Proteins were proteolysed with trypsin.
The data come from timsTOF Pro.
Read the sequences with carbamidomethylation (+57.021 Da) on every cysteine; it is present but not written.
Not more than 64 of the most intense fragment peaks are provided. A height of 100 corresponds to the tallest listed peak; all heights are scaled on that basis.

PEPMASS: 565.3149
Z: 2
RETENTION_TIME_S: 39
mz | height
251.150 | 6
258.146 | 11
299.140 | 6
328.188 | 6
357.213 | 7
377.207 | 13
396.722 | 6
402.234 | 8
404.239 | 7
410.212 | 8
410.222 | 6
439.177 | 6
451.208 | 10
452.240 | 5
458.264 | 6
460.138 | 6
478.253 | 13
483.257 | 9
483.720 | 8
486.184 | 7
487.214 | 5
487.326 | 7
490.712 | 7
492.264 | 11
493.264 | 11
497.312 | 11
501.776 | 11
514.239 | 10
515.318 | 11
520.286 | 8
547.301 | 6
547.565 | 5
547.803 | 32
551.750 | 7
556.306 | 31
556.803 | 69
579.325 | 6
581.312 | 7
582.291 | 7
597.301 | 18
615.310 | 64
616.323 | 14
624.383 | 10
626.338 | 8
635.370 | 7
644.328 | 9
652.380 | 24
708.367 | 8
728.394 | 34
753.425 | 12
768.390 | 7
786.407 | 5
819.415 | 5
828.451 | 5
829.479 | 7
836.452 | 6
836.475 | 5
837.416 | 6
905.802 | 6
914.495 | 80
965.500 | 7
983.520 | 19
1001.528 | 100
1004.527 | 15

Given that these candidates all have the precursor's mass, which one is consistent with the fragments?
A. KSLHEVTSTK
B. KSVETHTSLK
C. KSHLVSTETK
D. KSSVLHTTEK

D, KSSVLHTTEK. How many b and y ions does each candidate match? 4 for A, 4 for B, 8 for C and 12 for D.

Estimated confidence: very strong, 99%
Peak annotations: 1001.528: y9, 914.495: y8, 556.803: parent-NH3++, 615.310: y5, 728.394: y6, 556.306: parent-H2O++, 652.380: b6, 983.520: b9, 597.301: y5-H2O, 478.253: y4, 377.207: y3, 753.425: b7, 258.146: y2-H2O, 515.318: b5, 497.312: b5-H2O, 492.264: b9++, 624.383: a6, 483.257: b9-H2O++, 402.234: b4, 965.500: b9-H2O, 487.326: a5, 251.150: internal-LH, 836.452: b8-H2O